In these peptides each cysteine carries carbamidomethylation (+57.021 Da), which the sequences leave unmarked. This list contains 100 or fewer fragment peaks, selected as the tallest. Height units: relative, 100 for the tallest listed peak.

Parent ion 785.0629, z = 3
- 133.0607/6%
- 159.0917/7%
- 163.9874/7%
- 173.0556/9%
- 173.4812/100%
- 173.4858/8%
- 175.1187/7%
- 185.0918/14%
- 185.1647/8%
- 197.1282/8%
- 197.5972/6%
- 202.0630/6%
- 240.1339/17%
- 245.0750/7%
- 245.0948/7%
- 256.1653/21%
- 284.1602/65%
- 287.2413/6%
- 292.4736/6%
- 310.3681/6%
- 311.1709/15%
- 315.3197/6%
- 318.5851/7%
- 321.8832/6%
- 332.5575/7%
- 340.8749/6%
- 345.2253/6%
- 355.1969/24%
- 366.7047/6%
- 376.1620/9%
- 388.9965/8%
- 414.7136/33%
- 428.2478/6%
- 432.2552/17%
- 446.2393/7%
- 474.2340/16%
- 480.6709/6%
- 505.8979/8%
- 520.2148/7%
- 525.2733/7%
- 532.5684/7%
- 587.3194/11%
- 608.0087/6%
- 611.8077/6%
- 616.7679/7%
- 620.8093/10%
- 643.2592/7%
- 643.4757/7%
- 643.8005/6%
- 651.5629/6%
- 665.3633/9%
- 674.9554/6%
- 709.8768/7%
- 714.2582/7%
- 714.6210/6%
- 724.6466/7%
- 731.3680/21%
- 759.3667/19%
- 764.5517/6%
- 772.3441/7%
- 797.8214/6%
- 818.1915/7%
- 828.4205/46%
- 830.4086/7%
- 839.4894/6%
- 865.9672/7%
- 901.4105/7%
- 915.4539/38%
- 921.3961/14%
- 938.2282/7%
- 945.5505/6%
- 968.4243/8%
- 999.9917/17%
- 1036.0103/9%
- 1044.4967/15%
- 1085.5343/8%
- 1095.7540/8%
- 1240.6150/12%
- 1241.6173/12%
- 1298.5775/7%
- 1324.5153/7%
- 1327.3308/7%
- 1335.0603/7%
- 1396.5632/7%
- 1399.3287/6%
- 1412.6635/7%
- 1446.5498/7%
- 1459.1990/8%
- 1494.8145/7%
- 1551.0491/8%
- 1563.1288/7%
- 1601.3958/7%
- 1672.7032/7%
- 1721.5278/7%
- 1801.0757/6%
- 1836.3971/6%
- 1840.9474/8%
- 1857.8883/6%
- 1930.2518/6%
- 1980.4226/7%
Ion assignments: 175.1187 -> y(1)+ | 185.0918 -> b(2)+ | 240.1339 -> internal-APA | 256.1653 -> a(3)+ | 284.1602 -> b(3)+ | 311.1709 -> internal-APAA | 355.1969 -> b(4)+ | 414.7136 -> y(8)++ | 432.2552 -> y(4)+ | 474.2340 -> internal-PAAAY | 587.3194 -> internal-PAAAYL | 611.8077 -> y(12)-H2O++ | 620.8093 -> y(12)++ | 665.3633 -> b(8)+ | 731.3680 -> y(7)+ | 828.4205 -> b(9)+ | 915.4539 -> y(9)+ | 999.9917 -> y(20)++ | 1044.4967 -> y(10)+ | 1240.6150 -> y(12)+ | 1241.6173 -> y(12)+ M+1 | 1412.6635 -> y(14)+
Proposed peptide: [Acetyl]-AAVAPAAAYLGDPVESPPSDGISR
Conf.: very high
Elemental formula: C103H161N27O36
Calculated monoisotopic mass: 2352.1598 Da
Share of listed intensity explained: 40%
Species: Chlamydomonas reinhardtii
Neutral mass: 2352.167 Da
Stretches of unproven order: A1-A2, P5-A8, G11-D12, P13-V14, P18-D20, G21-S23

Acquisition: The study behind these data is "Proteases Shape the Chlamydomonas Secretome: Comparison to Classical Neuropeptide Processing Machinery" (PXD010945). The biological source of the sample is Chlamydomonas reinhardtii. Sample conditions: material: soluble secretome of mating gametes; extract: SDS-PAGE gel slice, tryptic digest. Protease used: trypsin. The instrument was Orbitrap Fusion, and the fragmentation method was HCD.